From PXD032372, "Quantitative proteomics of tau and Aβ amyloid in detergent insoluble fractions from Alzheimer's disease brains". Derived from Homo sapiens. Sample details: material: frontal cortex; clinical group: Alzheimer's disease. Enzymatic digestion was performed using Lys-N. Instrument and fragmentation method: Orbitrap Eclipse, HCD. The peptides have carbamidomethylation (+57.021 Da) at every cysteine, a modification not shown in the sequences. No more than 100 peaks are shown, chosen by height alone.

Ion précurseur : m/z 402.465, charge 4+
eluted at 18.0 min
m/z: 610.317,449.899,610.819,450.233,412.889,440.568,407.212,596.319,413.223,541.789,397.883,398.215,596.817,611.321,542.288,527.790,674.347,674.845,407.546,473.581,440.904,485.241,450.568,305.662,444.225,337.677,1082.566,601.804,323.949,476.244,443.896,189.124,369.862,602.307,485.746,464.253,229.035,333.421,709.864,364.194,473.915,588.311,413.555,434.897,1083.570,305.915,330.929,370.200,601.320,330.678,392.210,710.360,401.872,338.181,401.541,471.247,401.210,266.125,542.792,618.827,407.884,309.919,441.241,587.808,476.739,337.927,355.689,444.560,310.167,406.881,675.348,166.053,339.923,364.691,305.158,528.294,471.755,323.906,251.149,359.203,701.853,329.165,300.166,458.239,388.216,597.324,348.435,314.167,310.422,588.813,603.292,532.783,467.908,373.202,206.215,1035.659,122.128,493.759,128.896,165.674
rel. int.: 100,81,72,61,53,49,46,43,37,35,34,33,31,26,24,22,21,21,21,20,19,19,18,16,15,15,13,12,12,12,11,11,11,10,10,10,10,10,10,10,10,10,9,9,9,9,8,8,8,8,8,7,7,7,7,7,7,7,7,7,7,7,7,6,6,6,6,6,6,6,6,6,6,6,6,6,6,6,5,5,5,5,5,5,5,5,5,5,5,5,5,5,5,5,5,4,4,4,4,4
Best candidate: KRGSNTTSHLHQAVA (0.99)
Mods: none
Elemental formula: C66H111N25O22
Explained intensity: 52%
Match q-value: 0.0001
Source protein: Cytochrome b-c1 complex subunit 2, mitochondrial (UQCRC2, P22695)
Position in protein: 300-314
Precursor neutral mass: 1605.831 Da
Peak assignments: y2 (189.124); internal HL (251.149); internal HQ (266.125); b6-17(2+) (314.167); internal SHL (338.181); b7-18(2+) (364.194); b7-17(2+) (364.691); b7(2+) (373.202); y4 (388.216); b11(3+) (407.212); b11(3+) isotope (407.546); b11(3+) 2nd isotope (407.884); b12(3+) (449.899); b12(3+) isotope (450.233); b12(3+) 2nd isotope (450.568); b13(3+) (473.581); b13(3+) isotope (473.915); b9-18(2+) (476.244); b9-17(2+) (476.739); b9(2+) (485.241); b9(2+) isotope (485.746); y10(2+) (532.783); b10(2+) (541.789); b10(2+) isotope (542.288); b10(2+) 2nd isotope (542.792); b11-18(2+) (601.320); b11-17(2+) (601.804); b11-17(2+) isotope (602.307); b11(2+) (610.317); b11(2+) isotope (610.819); b11(2+) 2nd isotope (611.321); b12(2+) (674.347); b12(2+) isotope (674.845); b12(2+) 2nd isotope (675.348); b13(2+) (709.864); b13(2+) isotope (710.360); b10 (1082.566); b10 isotope (1083.570)